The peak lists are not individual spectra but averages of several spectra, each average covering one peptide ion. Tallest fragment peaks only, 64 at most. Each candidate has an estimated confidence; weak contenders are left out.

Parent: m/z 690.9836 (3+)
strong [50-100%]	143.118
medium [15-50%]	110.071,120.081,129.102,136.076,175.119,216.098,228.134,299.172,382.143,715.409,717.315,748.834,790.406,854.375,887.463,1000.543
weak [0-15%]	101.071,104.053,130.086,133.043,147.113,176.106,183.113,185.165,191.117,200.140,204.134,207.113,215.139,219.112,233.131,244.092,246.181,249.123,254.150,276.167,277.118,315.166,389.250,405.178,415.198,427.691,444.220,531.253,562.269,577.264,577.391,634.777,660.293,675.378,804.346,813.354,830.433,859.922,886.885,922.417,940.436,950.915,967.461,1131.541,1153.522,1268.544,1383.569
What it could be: {"[Carbamidomethyl]-IGAFEIDDGELHGESPGDR": "99%"}
Modified residues: carbamidomethylation on the N-terminus; Elemental formula: C87H131N25O34; Calculated mass: 2069.9290 Da; Cleavages seen: 15 of 18; Protein match: Uncharacterized protein YebV (yebV, P64503); Residues: 7-25; Stretches of unproven order: G9-E10, P16-D18
Explained peaks:
imm H	110.07
imm F	120.08
a1	143.12
y1	175.12
int(AF-CO)	191.12
a2	200.14
int(AF)	219.11
b2	228.13
int(FE-CO)	249.12
int(FE)	277.12
b3	299.17
int(GAFE)	405.18
y8++	427.69
y4	444.22
y5	531.25
y11++	577.26
y12++	634.78
y6	660.29
y7	717.32
y14++	748.83
y15-H2O++	804.35
y15++	813.35
y8	854.38
y16++	886.89
y17++	922.42
y18++	950.92
y9	967.46
y11	1153.52
y12	1268.54
y13	1383.57

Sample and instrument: The biological source of the sample is Escherichia coli. Fragmented by HCD.